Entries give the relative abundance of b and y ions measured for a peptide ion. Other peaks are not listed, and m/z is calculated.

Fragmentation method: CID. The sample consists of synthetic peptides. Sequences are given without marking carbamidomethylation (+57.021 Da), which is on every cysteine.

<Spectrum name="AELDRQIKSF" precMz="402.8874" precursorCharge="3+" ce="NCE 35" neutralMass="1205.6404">
<mz_array>166.086 201.087 247.652 253.118 293.153 311.682 314.171 357.182 381.213 389.732 413.725 429.198 447.246 477.772 494.297 503.788 521.288 568.309 585.299 622.356 713.358 778.457 826.442</mz_array>
<intensity_array>1 18 1 1 1 1 1 1 1 2 1 1 13 1 2 100 1 6 1 1 1 1 1</intensity_array>
<annotation>"y1" "b2" "y4^2" "y2" "b5^2" "y5^2" "b3" "b6^2" "y3" "y6^2" "b7^2" "b4" "y7^2" "b8^2" "y4" "y8^2" "b9^2" "y9^2" "b5" "y5" "b6" "y6" "b7"</annotation>
</Spectrum>

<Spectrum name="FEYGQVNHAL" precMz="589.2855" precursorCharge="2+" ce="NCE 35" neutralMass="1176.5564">
<mz_array>203.139 277.118 277.158 340.198 341.188 369.698 440.182 451.230 454.241 488.220 497.203 515.751 523.738 553.309 625.262 681.368 724.330 738.389 838.373 901.453 975.432 1030.495 1046.469</mz_array>
<intensity_array>1 51 51 7 1 1 12 29 23 4 4 5 23 26 9 7 10 44 3 100 2 3 1</intensity_array>
<annotation>"y2" "b2" "y5^2" "y3" "y6^2" "y7^2" "b3" "y8^2" "y4" "b8^2" "b4" "y9^2" "b9^2" "y5" "b5" "y6" "b6" "y7" "b7" "y8" "b8" "y9" "b9"</annotation>
</Spectrum>

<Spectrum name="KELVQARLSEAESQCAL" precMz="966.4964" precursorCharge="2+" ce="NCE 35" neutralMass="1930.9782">
<mz_array>363.170 371.229 470.297 491.228 513.309 578.260 598.356 613.349 632.304 667.822 669.393 677.870 707.303 721.386 778.340 781.386 785.415 825.494 837.928 865.431 900.949 902.449 907.383 938.578 994.415 1025.610 1107.499 1154.653 1225.690 1263.600 1334.637 1354.733 1441.765 1462.695 1561.764 1569.823 1674.848 1729.854 1800.891 1803.891</mz_array>
<intensity_array>7 1 4 2 1 7 3 2 1 2 5 5 4 6 9 1 24 11 3 41 100 8 4 14 2 14 3 35 27 10 14 53 10 13 6 14 7 1 1 3</intensity_array>
<annotation>"y3" "b3" "b4" "y4" "b9^2" "y5" "b5" "b11^2" "y11^2" "y12^2" "b6" "b12^2" "y6" "b13^2" "y7" "y14^2" "b14^2" "b7" "y15^2" "b15^2" "b16^2" "y16^2" "y8" "b8" "y9" "b9" "y10" "b10" "b11" "y11" "y12" "b12" "b13" "y13" "y14" "b14" "y15" "b15" "b16" "y16"</annotation>
</Spectrum>

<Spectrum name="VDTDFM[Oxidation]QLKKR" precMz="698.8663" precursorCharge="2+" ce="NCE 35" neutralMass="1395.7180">
<mz_array>215.103 303.214 316.150 336.729 410.247 431.177 431.309 483.781 541.295 544.393 578.246 591.819 649.332 672.452 725.281 819.487 853.340 966.424 966.555 1081.582 1094.519 1182.630 1222.614 1297.657</mz_array>
<intensity_array>1 8 1 1 2 13 13 35 6 7 5 100 11 10 1 6 1 12 12 2 2 1 9 1</intensity_array>
<annotation>"b2" "y2" "b3" "y5^2" "y6^2" "b4" "y3" "y7^2" "y8^2" "y4" "b5" "y9^2" "y10^2" "y5" "b6" "y6" "b7" "b8" "y7" "y8" "b9" "y9" "b10" "y10"</annotation>
</Spectrum>

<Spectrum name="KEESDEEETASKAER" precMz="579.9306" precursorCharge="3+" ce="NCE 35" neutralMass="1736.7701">
<mz_array>175.119 194.097 252.150 258.145 295.666 304.162 331.185 375.199 381.709 387.187 424.169 446.230 474.219 488.691 503.294 510.751 539.215 575.273 589.246 590.326 632.786 661.363 676.302 682.297 717.815 718.289 740.824 762.410 782.336 805.345 847.332 891.453 976.374 1020.496 1077.422 1148.459 1149.538 1235.491 1264.565 1351.597</mz_array>
<intensity_array>4 1 1 1 4 2 4 14 16 2 2 8 1 1 8 6 2 3 4 24 4 15 10 1 2 4 44 10 8 100 9 4 10 2 2 2 2 1 1 1</intensity_array>
<annotation>"y1" "b3^2" "y4^2" "b2" "y5^2" "y2" "y6^2" "y3" "y7^2" "b3" "b7^2" "y8^2" "b4" "b8^2" "y4" "y9^2" "b9^2" "y10^2" "b5" "y5" "y11^2" "y6" "y12^2" "b12^2" "b13^2" "b6" "y13^2" "y7" "b14^2" "y14^2" "b7" "y8" "b8" "y9" "b9" "b10" "y10" "b11" "y11" "y12"</annotation>
</Spectrum>

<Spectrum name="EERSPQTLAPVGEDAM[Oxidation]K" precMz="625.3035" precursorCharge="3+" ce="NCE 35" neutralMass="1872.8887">
<mz_array>183.096 208.100 259.092 294.148 300.143 305.131 364.172 365.185 383.176 414.696 415.194 431.702 467.221 471.238 480.212 502.226 506.757 523.763 555.283 574.287 599.278 604.817 609.255 633.328 638.316 666.276 697.849 727.337 730.359 755.363 765.345 790.881 808.409 828.385 862.398 864.399 872.930 933.435 941.469 1012.506 1046.519 1147.566</mz_array>
<intensity_array>1 1 1 1 1 1 1 1 1 1 2 97 15 18 2 1 79 3 4 2 4 17 6 1 1 13 2 3 1 1 4 2 1 3 100 19 1 9 5 29 1 1</intensity_array>
<annotation>"y3^2" "b3^2" "b2" "y2" "b5^2" "y5^2" "b6^2" "y3" "y7^2" "b7^2" "b3" "y8^2" "y9^2" "b8^2" "y4" "b4" "b9^2" "y10^2" "b10^2" "y11^2" "b5" "b11^2" "y5" "b12^2" "y12^2" "y6" "b13^2" "b6" "y14^2" "b14^2" "y7" "b15^2" "y15^2" "b7" "y8" "b16^2" "y16^2" "y9" "b8" "b9" "y10" "y11"</annotation>
</Spectrum>

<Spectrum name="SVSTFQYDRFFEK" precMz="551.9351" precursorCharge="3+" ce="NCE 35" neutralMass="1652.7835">
<mz_array>187.108 212.116 274.140 276.155 363.700 375.187 421.214 423.224 502.745 522.256 542.757 566.775 570.292 640.309 650.314 689.825 690.833 726.393 734.349 754.346 783.883 813.378 841.420 928.405</mz_array>
<intensity_array>4 1 1 1 1 1 1 1 1 1 2 1 1 2 1 1 3 1 100 1 1 1 1 1</intensity_array>
<annotation>"b2" "y3^2" "b3" "y2" "y5^2" "b4" "y6^2" "y3" "y7^2" "b5" "b9^2" "y8^2" "y4" "y9^2" "b6" "b11^2" "y10^2" "y5" "y11^2" "b12^2" "y12^2" "b7" "y6" "b8"</annotation>
</Spectrum>

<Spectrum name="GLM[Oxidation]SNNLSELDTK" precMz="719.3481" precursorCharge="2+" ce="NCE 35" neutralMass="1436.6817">
<mz_array>248.160 318.148 363.187 403.219 405.180 460.240 476.271 517.262 519.223 605.314 633.266 634.295 690.837 692.346 746.350 805.430 833.382 919.473 962.425 1033.516 1075.509 1120.548 1190.536 1267.583 1291.583</mz_array>
<intensity_array>20 10 32 1 4 1 35 1 5 25 7 100 2 92 18 28 6 33 14 22 25 75 27 5 7</intensity_array>
<annotation>"y2" "b3" "y3" "y7^2" "b4" "y8^2" "y4" "y9^2" "b5" "y5" "b6" "y11^2" "y12^2" "y6" "b7" "y7" "b8" "y8" "b9" "y9" "b10" "y10" "b11" "y11" "b12"</annotation>
</Spectrum>

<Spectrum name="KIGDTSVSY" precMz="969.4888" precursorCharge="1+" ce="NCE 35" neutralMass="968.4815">
<mz_array>269.113 299.208 368.182 414.235 455.214 515.282 556.261 602.314 671.288 701.383 728.310 788.415 841.394</mz_array>
<intensity_array>1 1 4 32 1 9 3 14 3 100 3 54 14</intensity_array>
<annotation>"y2" "b3" "y3" "b4" "y4" "b5" "y5" "b6" "y6" "b7" "y7" "b8" "y8"</annotation>
</Spectrum>